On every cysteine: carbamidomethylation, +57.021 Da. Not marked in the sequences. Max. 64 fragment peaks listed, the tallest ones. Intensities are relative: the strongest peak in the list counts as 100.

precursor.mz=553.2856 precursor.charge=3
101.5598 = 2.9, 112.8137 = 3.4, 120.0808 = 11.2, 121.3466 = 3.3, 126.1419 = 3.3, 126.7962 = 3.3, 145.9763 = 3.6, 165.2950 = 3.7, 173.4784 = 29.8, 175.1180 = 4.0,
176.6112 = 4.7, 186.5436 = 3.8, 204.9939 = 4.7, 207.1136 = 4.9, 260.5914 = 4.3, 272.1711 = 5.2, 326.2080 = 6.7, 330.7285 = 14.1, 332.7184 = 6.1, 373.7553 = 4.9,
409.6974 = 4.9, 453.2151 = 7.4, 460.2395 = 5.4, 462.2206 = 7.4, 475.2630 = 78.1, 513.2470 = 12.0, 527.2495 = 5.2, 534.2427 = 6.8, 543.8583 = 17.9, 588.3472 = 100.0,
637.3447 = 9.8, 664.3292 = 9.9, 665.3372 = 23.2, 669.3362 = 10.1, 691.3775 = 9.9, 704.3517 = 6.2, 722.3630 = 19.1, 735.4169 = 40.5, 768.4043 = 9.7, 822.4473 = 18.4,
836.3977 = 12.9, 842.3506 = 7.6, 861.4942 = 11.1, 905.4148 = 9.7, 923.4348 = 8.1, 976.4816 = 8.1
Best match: GAHTGAGLGNSFLSNVR
Probability correct: 0.90
Mods: none
Formula: C70H112N24O23
Mass error: +1.1 ppm
Share of listed intensity explained: 65%
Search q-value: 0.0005
Protein: Obg-like ATPase 1 (SJAG_04874, B6K7Z9)
Location: 98-114
Species: Schizosaccharomyces japonicus
Measured neutral mass: 1656.835 Da
Peak identities:
  588.3472 y5
  475.2630 y4
  735.4169 y6
  665.3372 b8
  722.3630 b9
  822.4473 y7
  836.3977 b10
  120.0808 imm. F
  637.3447 a8
  905.4148 b11-H2O
  923.4348 b11
  976.4816 y9-NH3
  453.2151 b11-H2O^2+
  462.2206 b11^2+
  534.2427 b7-H2O
  704.3517 b9-H2O
  460.2395 y8-NH3^2+
  409.6974 b10-H2O^2+
  175.1180 y1

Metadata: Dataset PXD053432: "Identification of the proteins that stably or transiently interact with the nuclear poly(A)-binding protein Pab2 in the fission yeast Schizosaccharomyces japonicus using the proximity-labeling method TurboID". Organism(s): Schizosaccharomyces japonicus. Sample conditions: material: vegetative cells; genotype: parental strain (untagged); treatment: no bait (parental control); extract: streptavidin enrichment of biotinylated proteins. The proteins had been digested by trypsin. How were the spectra acquired? On Orbitrap Fusion, using HCD.